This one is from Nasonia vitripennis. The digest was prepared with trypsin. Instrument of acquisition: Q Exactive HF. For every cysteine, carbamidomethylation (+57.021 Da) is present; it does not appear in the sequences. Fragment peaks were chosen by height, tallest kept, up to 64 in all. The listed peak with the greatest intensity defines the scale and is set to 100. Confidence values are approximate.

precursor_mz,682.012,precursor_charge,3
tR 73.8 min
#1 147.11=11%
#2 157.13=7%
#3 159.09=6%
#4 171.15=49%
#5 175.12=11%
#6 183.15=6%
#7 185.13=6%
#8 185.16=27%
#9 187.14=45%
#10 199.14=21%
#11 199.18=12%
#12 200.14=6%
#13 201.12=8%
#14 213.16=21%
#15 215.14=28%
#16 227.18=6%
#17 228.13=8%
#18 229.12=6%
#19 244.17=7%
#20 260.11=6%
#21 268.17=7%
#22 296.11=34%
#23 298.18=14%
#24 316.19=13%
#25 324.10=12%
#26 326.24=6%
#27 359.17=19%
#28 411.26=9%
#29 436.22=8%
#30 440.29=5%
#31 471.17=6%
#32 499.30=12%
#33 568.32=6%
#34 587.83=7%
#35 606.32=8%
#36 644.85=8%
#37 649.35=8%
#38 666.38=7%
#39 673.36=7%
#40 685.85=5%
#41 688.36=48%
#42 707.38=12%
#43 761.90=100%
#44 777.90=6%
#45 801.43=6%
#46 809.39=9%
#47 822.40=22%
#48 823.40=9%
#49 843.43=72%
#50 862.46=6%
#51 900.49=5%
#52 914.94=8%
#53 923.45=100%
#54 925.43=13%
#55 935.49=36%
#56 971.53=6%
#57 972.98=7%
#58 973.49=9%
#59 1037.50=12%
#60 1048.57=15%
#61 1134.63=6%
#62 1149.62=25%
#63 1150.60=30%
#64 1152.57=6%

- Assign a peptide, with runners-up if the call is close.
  {"VVCYFSNWAVYRPGIGR": "99%"}

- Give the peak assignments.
  m/z 159.09: imm. W
m/z 171.15: a2
m/z 175.12: y1
m/z 199.14: b2
m/z 228.13: internal GIG
m/z 260.11: internal VC
m/z 268.17: internal PGI
m/z 296.11: internal CY-CO
m/z 324.10: internal CY
m/z 359.17: b3
m/z 471.17: internal CYF
m/z 499.30: y5
m/z 587.83: y10++
m/z 644.85: y11++
m/z 688.36: y12++
m/z 761.90: y13++
m/z 801.43: y7-NH3
m/z 843.43: y14++
m/z 923.45: y15++
m/z 971.53: y9-NH3
m/z 972.98: y16++

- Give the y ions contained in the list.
  y1, y5, y10, y11, y12, y13, y14, y15 and y16.

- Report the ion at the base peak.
  m/z 923.45 corresponds to y15++, i.e. the last 15 residues (CYFSNWAVYRPGIGR), charge 2+.

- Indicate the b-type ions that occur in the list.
  b2 and b3.